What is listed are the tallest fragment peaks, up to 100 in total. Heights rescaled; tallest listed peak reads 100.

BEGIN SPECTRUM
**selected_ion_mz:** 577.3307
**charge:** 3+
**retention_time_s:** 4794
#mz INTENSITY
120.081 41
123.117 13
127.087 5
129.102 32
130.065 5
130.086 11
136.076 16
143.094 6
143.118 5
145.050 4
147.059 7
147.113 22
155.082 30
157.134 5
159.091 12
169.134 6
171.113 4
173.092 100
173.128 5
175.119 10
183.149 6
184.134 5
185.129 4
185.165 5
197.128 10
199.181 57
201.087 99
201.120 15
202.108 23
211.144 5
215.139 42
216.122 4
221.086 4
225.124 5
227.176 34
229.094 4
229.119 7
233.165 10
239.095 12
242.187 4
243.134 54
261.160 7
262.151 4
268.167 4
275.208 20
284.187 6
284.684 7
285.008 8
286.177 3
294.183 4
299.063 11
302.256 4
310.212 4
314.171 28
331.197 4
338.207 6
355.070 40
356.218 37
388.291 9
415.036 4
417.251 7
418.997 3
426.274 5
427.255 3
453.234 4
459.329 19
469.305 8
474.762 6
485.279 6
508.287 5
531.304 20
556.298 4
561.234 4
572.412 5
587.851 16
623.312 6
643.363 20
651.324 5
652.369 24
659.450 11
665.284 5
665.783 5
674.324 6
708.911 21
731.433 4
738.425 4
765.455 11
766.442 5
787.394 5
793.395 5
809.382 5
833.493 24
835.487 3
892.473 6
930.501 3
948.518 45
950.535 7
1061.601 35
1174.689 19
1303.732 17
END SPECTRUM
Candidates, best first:
1. AELIELLDC[+71.0371]SIALKK (confidence 90%)
Modifications: propionamide on C9; Molecular formula: C77H136N18O24S; Calculated monoisotopic mass: 1728.9696 Da; Precursor mass error: +0.4 ppm; Explained intensity: 66%; Bonds covered: 13 of 14; Residues whose order the peaks leave open: A1-E2
Annotated peaks: 129.102 is y1-H2O, 130.086 is y1-NH3, 147.113 is y1, 157.134 is int. IA-CO, 173.092 is a2, 185.129 is int. IA, 199.181 is int. LI-CO, 201.087 is b2, 215.139 is int. EL-CO, 225.124 is int. EL-H2O, 227.176 is int. LI, 229.119 is int. LD, 242.187 is int. LK, 243.134 is int. EL, 275.208 is y2, 286.177 is a3, 314.171 is b3, 338.207 is int. ELI-H2O, 356.218 is int. ELI, 388.291 is y3, 417.251 is y7++, 427.255 is b4, 459.329 is y4, 469.305 is int. LIEL, 474.762 is y8++, 531.304 is y9++, 556.298 is b5, 572.412 is y5, 587.851 is y10++, 643.363 is y11-H2O++, 652.369 is y11++, 659.450 is y6, 708.911 is y12++, 765.455 is y13++, 833.493 is y7, 930.501 is y8-H2O, 948.518 is y8, 1061.601 is y9, 1174.689 is y10, 1303.732 is y11

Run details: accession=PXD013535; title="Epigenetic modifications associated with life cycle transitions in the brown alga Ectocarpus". The specimen is from Ectocarpus siliculosus. The sample: strain: Ec32; material: histones from isolated nuclei; extract: acid-extracted histones, SDS-PAGE gel band, protease digest. Proteolytic enzyme: trypsin. The instrument in this experiment was Q Exactive HF-X; ions were fragmented by HCD.